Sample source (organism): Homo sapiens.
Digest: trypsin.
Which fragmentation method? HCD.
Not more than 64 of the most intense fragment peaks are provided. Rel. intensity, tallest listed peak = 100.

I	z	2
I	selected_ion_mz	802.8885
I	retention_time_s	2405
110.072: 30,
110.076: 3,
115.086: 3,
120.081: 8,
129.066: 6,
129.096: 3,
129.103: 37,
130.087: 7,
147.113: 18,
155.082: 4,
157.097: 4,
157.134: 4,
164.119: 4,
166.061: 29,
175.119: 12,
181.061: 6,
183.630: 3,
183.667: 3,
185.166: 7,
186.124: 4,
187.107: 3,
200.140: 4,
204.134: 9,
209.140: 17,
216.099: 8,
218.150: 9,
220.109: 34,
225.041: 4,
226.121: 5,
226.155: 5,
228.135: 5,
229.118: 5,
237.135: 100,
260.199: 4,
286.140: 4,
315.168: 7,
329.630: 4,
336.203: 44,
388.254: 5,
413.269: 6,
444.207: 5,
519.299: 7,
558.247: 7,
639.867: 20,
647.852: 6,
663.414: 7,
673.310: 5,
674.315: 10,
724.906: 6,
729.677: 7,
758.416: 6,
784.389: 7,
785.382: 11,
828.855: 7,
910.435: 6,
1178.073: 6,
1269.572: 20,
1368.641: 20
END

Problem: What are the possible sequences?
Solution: VHVTQ(+0.98)EDFEMAVAK
Posterior probability: 99%
Could also be: n/a

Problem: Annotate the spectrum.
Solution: 110.07: immonium H | 120.08: immonium F | 129.10: y1-H2O | 130.09: y1-NH3 | 147.11: y1 | 200.14: y2-H2O | 209.14: a2 | 218.15: y2 | 237.14: b2 | 336.20: b3 | 388.25: y4 | 519.30: y5 | 910.44: y8 | 1269.57: y11 | 1368.64: y12

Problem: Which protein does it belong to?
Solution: 26S proteasome regulatory subunit 8 (PSMC5, P62195), residues 376 to 389.

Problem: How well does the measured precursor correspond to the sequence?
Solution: Since the calculated m/z is 802.8849, the error works out to +4.5 ppm.

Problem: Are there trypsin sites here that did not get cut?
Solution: No site was missed.